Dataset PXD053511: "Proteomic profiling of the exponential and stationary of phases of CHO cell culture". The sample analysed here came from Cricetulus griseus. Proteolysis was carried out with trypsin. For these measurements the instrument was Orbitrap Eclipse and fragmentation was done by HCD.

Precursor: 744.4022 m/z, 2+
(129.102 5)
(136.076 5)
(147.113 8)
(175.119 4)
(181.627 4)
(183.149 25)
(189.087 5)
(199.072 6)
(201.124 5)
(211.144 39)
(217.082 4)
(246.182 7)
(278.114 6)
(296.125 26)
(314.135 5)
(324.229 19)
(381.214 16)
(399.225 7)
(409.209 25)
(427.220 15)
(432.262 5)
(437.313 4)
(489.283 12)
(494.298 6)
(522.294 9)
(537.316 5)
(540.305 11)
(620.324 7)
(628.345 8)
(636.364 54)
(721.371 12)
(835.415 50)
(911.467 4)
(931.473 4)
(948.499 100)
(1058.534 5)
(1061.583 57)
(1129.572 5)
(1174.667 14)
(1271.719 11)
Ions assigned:
mz,ion
147.113,y1
246.182,y2
432.262,y3
489.283,y4
620.324,y5
721.371,y6
835.415,y7
948.499,y8
1061.583,y9
1174.667,y10
1271.719,y11
636.364,y11++
217.082,b2
314.135,b3
427.220,b4
540.305,b5
129.102,y1-H2O
931.473,y8-NH3
199.072,b2-H2O
296.125,b3-H2O
409.209,b4-H2O
522.294,b5-H2O
189.087,a2
399.225,a4
183.149,int. PL-CO
211.144,int. PL
324.229,int. PLI
437.313,int. PLII
Sequences that fit:
#1 ESPLIINTMGWVK - very high
Modifications: none
Molecular formula: C68H110N16O19S
Precursor mass error: +3.0 ppm
Intensity explained: 88%
Backbone bonds with an ion: 11 of 12
Measured neutral mass: 1486.790 Da